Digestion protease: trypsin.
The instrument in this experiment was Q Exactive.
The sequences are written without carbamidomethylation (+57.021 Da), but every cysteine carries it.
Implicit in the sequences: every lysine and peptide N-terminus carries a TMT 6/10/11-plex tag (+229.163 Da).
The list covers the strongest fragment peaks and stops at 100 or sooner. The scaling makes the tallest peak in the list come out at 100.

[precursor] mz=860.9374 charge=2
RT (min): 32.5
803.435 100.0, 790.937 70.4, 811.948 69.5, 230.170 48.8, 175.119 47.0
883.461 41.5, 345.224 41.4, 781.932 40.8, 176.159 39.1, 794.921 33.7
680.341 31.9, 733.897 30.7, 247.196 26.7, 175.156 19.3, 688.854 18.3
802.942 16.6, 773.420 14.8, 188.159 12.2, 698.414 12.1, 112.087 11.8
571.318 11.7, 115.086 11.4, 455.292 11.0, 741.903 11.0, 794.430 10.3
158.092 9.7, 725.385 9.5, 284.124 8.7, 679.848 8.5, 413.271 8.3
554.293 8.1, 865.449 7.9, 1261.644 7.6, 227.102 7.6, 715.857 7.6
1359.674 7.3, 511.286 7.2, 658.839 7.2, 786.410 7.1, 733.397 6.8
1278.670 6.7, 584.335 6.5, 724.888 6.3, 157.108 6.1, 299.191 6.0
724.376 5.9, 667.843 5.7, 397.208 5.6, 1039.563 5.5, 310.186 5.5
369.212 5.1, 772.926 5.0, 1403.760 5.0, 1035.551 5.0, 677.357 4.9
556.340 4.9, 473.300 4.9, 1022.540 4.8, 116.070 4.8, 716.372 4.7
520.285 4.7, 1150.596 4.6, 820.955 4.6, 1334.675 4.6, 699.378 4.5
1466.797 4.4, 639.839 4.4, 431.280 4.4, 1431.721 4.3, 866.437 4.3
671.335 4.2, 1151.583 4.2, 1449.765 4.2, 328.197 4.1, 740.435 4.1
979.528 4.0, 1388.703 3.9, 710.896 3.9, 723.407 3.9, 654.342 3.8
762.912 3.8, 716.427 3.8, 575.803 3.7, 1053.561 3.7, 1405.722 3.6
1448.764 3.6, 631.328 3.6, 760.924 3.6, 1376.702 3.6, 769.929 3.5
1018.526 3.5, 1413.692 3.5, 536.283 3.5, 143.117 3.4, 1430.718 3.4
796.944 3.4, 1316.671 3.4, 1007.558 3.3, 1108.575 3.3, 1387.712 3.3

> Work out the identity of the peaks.
y1 +R 175.119 | y3 +GL 345.224 | y5 +PE 571.318 | y6 +Q 699.378 | y7 +S 786.410 | y8 +P 883.461 | y9 +R 1039.563 | y9²⁺ 520.285 | y1-H2O 157.108 | y1-NH3 158.092 | y3-NH3 328.197 | y5-NH3 554.293 | y8-H2O 865.449 | y8-NH3 866.437 | y9-NH3 1022.540 | y10-H2O 1150.596 | y10-NH3 1151.583 | y10-H2O²⁺ 575.803 | y11-NH3²⁺ 654.342 | b2-H3PO4 455.292 | b3-H3PO4 584.335 | b4-H3PO4 740.435 | b9-H3PO4 1278.670 | b9-H3PO4²⁺ 639.839 | b11-H3PO4²⁺ 724.888 | p-H3PO4²⁺ 811.948 | int PEG 284.124 | int PEGL 397.208 | imm. R-NH3 112.087 | cleaved tag 230.170 | b11-H3PO4²⁺ isotope 725.385

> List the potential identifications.
- S[Phospho]RERPSQPEGLR (0.99)

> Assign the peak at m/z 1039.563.
It is y9 at m/z 1039.563: the last 9 residues (RPSQPEGLR), charge 1+.